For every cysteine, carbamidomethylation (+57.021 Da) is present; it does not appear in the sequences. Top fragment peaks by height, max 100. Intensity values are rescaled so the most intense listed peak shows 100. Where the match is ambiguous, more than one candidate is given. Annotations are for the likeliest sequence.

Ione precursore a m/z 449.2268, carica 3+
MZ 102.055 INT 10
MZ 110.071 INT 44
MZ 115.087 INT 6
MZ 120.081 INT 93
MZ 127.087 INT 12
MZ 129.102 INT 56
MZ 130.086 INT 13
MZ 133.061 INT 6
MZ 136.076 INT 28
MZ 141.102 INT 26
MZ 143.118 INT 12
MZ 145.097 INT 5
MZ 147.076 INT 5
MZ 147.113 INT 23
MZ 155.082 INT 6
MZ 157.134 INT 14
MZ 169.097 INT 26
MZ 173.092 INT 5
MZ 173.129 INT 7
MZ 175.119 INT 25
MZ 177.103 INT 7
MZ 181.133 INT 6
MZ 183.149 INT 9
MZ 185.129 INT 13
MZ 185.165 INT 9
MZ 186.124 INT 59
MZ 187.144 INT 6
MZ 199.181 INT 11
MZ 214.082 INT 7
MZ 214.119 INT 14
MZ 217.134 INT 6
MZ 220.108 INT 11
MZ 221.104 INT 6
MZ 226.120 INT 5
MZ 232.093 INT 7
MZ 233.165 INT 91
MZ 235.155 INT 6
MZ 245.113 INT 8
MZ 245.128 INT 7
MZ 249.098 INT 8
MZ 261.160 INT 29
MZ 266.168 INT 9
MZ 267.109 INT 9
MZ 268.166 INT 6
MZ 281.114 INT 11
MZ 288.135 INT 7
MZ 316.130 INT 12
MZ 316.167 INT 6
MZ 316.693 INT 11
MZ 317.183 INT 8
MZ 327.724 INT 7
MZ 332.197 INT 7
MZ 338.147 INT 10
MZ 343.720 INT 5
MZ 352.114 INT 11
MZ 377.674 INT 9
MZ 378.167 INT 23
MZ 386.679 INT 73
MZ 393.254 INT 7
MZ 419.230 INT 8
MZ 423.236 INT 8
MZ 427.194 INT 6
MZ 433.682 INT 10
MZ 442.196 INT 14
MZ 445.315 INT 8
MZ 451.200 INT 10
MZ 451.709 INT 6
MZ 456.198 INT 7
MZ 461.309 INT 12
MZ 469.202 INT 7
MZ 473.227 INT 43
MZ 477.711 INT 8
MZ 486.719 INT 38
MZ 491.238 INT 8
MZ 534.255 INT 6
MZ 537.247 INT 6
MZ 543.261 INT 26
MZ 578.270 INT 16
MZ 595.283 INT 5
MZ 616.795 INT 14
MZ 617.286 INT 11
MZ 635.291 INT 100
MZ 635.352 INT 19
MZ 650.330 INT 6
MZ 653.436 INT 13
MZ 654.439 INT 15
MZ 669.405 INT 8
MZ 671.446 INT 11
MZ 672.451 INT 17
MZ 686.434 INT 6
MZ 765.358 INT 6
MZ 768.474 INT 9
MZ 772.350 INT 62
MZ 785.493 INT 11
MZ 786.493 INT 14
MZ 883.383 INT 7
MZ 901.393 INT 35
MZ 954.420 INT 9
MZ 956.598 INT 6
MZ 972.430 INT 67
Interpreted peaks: 175.119 y1; 491.238 y3; 578.270 y4; 635.291 y5; 772.350 y6; 386.679 y6^2; 901.393 y7; 451.200 y7^2; 972.430 y8; 486.719 y8^2; 543.261 y9^2; 616.795 y10^2; 261.160 b2; 473.227 y3-H2O; 617.286 y5-H2O; 377.674 y6-H2O^2; 378.167 y6-NH3^2; 883.383 y7-H2O; 442.196 y7-H2O^2; 954.420 y8-H2O; 477.711 y8-H2O^2; 534.255 y9-H2O^2; 233.165 a2; 157.134 int IA-CO; 185.129 int IA; 249.098 int EH-H2O; 267.109 int EH; 332.197 int FIA; 338.147 int AEH; 102.055 imm. E; 110.071 imm. H; 120.081 imm. F; 451.709 y7^2+i
Candidate: LFIAEHGSW(+15.99)NR, 0.99
Explained intensity: 56%
Order not fixed by the main ion series: W9-N10

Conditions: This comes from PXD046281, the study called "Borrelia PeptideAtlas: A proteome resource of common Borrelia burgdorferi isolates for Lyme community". The analysed material came from Borreliella burgdorferi. Recorded for this sample: run type: fraction series; strain: B31-5A4; extract: total proteome, high pH reversed-phase fractionation; fraction: fraction 4.